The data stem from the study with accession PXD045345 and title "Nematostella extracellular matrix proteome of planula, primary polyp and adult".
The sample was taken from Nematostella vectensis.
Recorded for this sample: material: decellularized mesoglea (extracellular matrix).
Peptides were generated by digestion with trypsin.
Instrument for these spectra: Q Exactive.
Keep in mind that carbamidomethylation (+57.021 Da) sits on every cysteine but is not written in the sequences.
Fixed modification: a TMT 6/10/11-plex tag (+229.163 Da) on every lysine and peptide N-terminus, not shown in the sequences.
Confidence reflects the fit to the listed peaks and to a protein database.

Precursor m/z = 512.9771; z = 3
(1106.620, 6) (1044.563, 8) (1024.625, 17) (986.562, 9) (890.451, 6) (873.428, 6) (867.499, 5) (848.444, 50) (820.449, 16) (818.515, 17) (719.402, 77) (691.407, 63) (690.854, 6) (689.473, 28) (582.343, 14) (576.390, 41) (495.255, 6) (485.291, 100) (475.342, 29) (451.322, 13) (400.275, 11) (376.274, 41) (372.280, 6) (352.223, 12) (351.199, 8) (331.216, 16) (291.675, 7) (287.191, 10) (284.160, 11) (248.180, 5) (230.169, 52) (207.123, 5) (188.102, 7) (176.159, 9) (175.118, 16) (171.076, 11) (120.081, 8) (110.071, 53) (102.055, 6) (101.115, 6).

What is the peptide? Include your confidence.
TPGPHELTVK
Certainty: near certain, 99%

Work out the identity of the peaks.
immonium E at 102.055, immonium H at 110.071, cleaved tag at 230.169, b1 at 331.216, b5-H2O++ at 351.199, y1 at 376.274, a2 at 400.275, y2 at 475.342, b3 at 485.291, y3 at 576.390, b4 at 582.343, y4 at 689.473, a5 at 691.407, b5 at 719.402, y5 at 818.515, a6 at 820.449, b6 at 848.444, b8-H2O at 1044.563

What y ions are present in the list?
y1, y2, y3, y4 and y5.

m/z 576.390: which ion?
For m/z 576.390, the assignment is y3: the last 3 residues (TVK), charge 1+.

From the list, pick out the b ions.
b1, b3, b4, b5 and b6.